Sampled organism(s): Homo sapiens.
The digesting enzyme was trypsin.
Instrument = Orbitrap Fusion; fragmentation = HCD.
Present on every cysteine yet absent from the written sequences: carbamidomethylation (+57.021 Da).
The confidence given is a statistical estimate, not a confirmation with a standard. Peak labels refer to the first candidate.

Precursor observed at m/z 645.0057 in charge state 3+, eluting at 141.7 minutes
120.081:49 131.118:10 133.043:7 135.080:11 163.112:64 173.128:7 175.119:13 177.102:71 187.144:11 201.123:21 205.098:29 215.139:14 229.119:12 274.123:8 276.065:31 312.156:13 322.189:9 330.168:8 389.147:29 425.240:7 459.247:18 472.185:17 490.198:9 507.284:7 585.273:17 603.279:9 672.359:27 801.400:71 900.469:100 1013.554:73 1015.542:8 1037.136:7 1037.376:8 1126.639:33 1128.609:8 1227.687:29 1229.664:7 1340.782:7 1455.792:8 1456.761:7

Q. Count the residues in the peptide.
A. Its length is 16 residues.

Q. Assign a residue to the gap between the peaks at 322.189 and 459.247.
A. The gap comes to 137.058. The residue that fits is histidine (H), residue mass 137.059.

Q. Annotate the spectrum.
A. 120.081 -> imm. F, 133.043 -> imm. C(cam), 175.119 -> y1+, 177.102 -> a2+, 187.144 -> int. IT-CO, 201.123 -> int. DI-CO, 205.098 -> b2+, 215.139 -> int. IT, 229.119 -> int. DI, 274.123 -> int. LC, 276.065 -> int. CD, 312.156 -> int. DIT-H2O, 322.189 -> y2+, 330.168 -> int. DIT, 389.147 -> int. LCD, 459.247 -> y3+, 490.198 -> int. CDIT, 507.284 -> y8++, 672.359 -> y5+, 801.400 -> y6+, 900.469 -> y7+, 1013.554 -> y8+, 1126.639 -> y9+, 1227.687 -> y10+, 1340.782 -> y11+, 1455.792 -> y12+, 1456.761 -> b13-H2O+

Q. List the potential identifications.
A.
#1 GFLCDITLIVENVHFR: 99%